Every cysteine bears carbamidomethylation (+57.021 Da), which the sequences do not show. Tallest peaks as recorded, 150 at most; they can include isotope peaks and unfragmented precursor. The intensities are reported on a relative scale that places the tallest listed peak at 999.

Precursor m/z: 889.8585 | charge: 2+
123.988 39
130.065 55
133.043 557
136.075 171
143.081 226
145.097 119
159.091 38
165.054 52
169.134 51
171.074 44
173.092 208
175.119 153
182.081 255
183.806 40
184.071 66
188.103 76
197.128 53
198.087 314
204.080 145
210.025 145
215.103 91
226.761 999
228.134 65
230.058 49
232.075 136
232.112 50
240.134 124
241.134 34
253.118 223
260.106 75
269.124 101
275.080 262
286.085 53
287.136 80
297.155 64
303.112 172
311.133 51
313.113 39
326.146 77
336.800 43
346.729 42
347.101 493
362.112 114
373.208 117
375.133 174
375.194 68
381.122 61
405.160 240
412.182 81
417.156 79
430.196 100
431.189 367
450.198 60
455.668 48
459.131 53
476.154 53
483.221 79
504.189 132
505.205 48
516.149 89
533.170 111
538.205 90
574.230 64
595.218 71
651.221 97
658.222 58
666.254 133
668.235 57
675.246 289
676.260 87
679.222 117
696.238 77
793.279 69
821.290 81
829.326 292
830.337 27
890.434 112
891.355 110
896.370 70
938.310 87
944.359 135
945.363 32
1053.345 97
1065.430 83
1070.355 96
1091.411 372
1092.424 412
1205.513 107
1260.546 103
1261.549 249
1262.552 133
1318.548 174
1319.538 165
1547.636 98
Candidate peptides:
#1 [+43.0058]-VCNSNGYCVDVNTAY (low)
Neutral mass: 1777.702 Da
Interpreted peaks:
133.04: C(cam) immonium
675.25: b6+
182.08: y1+
143.08: b1+
253.12: y2+
303.11: b2+
136.08: Y immonium
504.19: b4+
821.29: b7-NH3+
417.16: b3+
450.20: y4-H2O+
658.22: b6-NH3+

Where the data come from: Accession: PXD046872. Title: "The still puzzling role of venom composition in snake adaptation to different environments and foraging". For digestion, trypsin was used. Measurements were performed with Orbitrap Exploris 480 as the instrument.